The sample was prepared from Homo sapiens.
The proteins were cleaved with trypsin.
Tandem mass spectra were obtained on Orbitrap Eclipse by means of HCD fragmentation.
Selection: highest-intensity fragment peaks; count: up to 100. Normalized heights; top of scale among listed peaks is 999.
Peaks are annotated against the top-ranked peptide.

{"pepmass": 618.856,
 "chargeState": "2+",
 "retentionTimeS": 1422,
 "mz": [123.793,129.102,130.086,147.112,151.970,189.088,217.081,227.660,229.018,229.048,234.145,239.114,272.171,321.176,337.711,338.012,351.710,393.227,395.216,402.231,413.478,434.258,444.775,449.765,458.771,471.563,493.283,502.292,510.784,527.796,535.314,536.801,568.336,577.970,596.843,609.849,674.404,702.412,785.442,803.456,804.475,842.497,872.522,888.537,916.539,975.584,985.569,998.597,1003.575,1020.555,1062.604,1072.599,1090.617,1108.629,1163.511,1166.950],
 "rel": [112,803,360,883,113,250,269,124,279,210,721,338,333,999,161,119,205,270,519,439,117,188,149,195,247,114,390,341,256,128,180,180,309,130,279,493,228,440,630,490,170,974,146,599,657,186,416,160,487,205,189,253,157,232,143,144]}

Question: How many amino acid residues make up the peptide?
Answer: It has 11 residues.

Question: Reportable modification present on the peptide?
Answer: Negative.

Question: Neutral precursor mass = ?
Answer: Multiplying (m/z − 1.00728) by 2 gives a neutral mass of 1235.697 Da.

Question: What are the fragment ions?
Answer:
y1-H2O	129.102
y1-NH3	130.086
y1	147.112
y2	234.145
b2	239.114
y3	321.176
b6²⁺	351.710
b7-H2O²⁺	393.227
b3	395.216
b7²⁺	402.231
y4	434.258
b8-H2O²⁺	449.765
b8²⁺	458.771
b9-H2O²⁺	493.283
b9²⁺	502.292
y5	535.314
b10-H2O²⁺	536.801
y10²⁺	568.336
p-H2O²⁺	609.849
b6	702.412
b7-H2O	785.442
b7	803.456
y8	842.497
b8	916.539
b9-H2O	985.569
y9	998.597
b9	1003.575
a10	1062.604
b10-H2O	1072.599
b10	1090.617

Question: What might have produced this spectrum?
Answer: THRPPITISSK (0.99)

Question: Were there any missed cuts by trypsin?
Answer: There are none.